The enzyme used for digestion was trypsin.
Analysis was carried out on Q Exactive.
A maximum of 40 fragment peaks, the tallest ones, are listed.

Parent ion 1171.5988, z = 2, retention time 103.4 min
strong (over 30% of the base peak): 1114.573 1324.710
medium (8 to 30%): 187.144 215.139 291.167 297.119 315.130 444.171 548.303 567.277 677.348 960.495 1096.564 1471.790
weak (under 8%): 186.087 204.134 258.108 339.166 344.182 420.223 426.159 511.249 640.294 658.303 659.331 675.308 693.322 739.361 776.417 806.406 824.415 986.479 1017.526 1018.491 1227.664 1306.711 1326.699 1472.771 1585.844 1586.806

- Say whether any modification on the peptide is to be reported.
  No reportable modification.

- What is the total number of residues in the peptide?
  23 residues in total.

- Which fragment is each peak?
  204.134 y2 | 291.167 y3 | 548.303 y6 | 677.348 y7 | 776.417 y8 | 960.495 y10 | 1017.526 y11 | 1114.573 y12 | 1227.664 y13 | 1324.710 y14 | 1471.790 y15 | 1585.844 y16 | 215.139 b2 | 344.182 b3 | 658.303 b6 | 1018.491 b9 | 659.331 y7-H2O | 1096.564 y12-H2O | 1306.711 y14-H2O | 511.249 b5-H2O | 640.294 b6-H2O | 739.361 b7-H2O | 187.144 a2 | 186.087 int. GQ | 258.108 int. QE | 297.119 int. EGQ-H2O | 315.130 int. EGQ | 339.166 int. PGPS | 444.171 int. EGQE | 567.277 int. PGPSVE

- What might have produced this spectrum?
  TIEGQEVNFPLPGPSVEGSLSGK
Probability correct: 99%
Alternative assignments: none

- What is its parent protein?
  Extracellular protein, putative (AFUA_6G10930, Q4WM72, Aspergillus fumigatus), residues 199 to 221.

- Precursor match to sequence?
  The deviation from the calculated m/z of 1171.5974 is +1.2 ppm.

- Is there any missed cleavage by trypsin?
  None.

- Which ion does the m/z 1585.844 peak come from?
  The peak at m/z 1585.844 is y16: the last 16 residues (NFPLPGPSVEGSLSGK), charge 1+.